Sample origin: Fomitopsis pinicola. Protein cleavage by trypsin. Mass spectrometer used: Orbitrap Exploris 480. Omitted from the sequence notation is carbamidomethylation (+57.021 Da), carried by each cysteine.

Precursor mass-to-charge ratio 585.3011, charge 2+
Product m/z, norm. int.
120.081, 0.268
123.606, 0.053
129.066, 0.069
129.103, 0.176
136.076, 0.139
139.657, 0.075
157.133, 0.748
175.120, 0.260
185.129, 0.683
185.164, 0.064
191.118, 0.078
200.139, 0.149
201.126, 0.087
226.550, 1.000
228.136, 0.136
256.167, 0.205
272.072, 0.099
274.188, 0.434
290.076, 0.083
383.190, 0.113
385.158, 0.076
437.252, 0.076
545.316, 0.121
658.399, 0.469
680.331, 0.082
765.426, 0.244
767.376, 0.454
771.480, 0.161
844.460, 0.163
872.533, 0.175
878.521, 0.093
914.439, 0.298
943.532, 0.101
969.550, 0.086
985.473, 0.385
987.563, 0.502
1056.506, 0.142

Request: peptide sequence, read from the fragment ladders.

With a charge of 2+, the precursor at m/z 585.3011 amounts to 1168.588 Da as a neutral molecule.

y-ion series, C-terminus onward, starting at 19.018 (water plus a proton):
y1 175.120: +156.102 = R
y2 274.188: +99.068 = V
y(n) 680.331: +406.143 = a gap that this step does not resolve
y(n) 767.376: +87.045 = S
y(n) 914.439: +147.063 = F
y(n) 985.473: +71.034 = A
y(n) 1056.506: +71.033 = A
How far from the last y ion to MH+? 113.09 = L/I

The b series is read from the N-terminus and starts from a proton (1.007):
b2 185.129: +184.122 = perhaps A + L/I (order unknown)
b3 256.167: +71.038 = A

What the steps support is LAAFS[406.143]VR; they leave the rest open. Leu and Ile weigh the same, so both are written L.

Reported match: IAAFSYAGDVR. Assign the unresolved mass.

406.143 Da is YAGD, whose residues add up to 406.149.
Peptide mass: 1168.588 Da (calculated).

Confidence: 0.99
Fragment assignments:
120.081 → immonium F
129.066 → AG internal
136.076 → immonium Y
157.133 → a2
175.120 → y1
185.129 → b2
256.167 → b3
274.188 → y2
680.331 → y6
767.376 → y7
914.439 → y8
985.473 → y9
1056.506 → y10